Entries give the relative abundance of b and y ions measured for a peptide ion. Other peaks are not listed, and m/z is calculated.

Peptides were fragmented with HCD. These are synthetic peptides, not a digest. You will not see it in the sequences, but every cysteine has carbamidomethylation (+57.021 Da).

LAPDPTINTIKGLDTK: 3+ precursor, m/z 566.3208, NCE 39
147.113,410 y1
185.128,260 b2
248.160,999 y2
282.181,20 b3
331.198,20 y6++
363.187,110 y3
476.271,50 y4
495.285,50 y9++
533.293,420 y5
551.827,100 y10++
602.351,110 y11++
650.877,400 y12++
661.388,390 y6
708.393,70 b7
725.401,20 b14++
774.472,120 y7
875.520,140 y8
989.563,350 y9
1036.567,30 b10
1102.647,120 y10
1203.694,70 y11
1300.747,40 y12

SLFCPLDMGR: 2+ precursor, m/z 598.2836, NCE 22
201.123,230 b2
232.140,20 y2
344.676,30 y6++
348.192,210 b3
363.181,50 y3
424.691,230 y7++
478.208,40 y4
498.225,669 y8++
508.222,180 b4
554.768,30 y9++
591.292,30 y5
688.345,999 y6
718.359,10 b6
833.386,10 b7
848.375,400 y7
995.444,270 y8

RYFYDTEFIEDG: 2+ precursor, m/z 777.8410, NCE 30
191.066,270 y2
320.109,160 y3
320.172,30 b2
423.693,20 b6++
433.193,50 y4
467.240,60 b3
488.214,30 b7++
561.748,20 b8++
580.261,20 y5
630.303,70 b4
745.330,230 b5
846.378,100 b6
975.421,999 b7
1122.489,959 b8
1235.573,310 b9
1364.616,100 b10

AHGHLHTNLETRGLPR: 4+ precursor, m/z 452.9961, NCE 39
175.119,410 y1
209.103,639 b2
266.125,220 b3
272.172,240 y2
299.693,30 y5++
327.167,40 b6++
350.217,939 y6++
385.256,40 y3
403.184,160 b4
414.738,70 y7++
431.906,70 y11+++
434.712,30 b8++
442.277,410 y4
471.280,140 y8++
491.254,20 b9++
513.271,30 b14+++
515.287,50 y13+++
516.268,110 b5
528.301,450 y9++
534.294,70 y14+++
578.825,999 y10++
647.355,609 y11++
699.426,60 y6
703.897,370 y12++
800.937,20 y14++
1055.596,20 y9

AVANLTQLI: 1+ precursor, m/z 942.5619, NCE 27
132.102,80 y1
171.113,110 b2
242.150,150 b3
245.186,60 y2
356.193,380 b4
373.245,160 y3
469.277,869 b5
474.292,200 y4
570.325,619 b6
698.383,599 b7
701.419,70 y6
772.456,50 y7
811.467,999 b8

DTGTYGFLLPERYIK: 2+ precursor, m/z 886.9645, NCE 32
147.113,70 y1
217.082,80 b2
260.197,30 y2
274.103,30 b3
375.151,150 b4
423.260,20 y3
538.214,30 b5
579.361,90 y4
595.236,60 b6
618.361,30 y10++
675.838,10 b12++
699.893,80 y11++
708.404,20 y5
742.304,80 b7
750.417,30 y12++
778.927,70 y13++
805.457,999 y6
829.451,90 y14++
855.388,80 b8
918.541,420 y7
968.472,40 b9
1031.625,340 y8
1178.693,160 y9
1235.715,430 y10
1350.669,10 b12
1398.778,140 y11
1513.732,20 b13
1556.847,20 y13
1626.816,20 b14

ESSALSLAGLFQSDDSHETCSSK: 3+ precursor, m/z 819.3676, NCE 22
217.082,30 b2
304.114,20 b3
375.151,50 b4
488.235,80 b5
575.267,30 b6
626.741,30 y11++
688.351,30 b7
690.770,40 y12++
759.388,40 b8
764.304,170 y13++
820.846,80 y14++
849.357,649 y15++
884.876,709 y16++
941.418,360 y17++
984.934,999 y18++
1041.476,270 y19++
1076.994,90 y20++
1120.510,120 y21++
1252.475,10 y11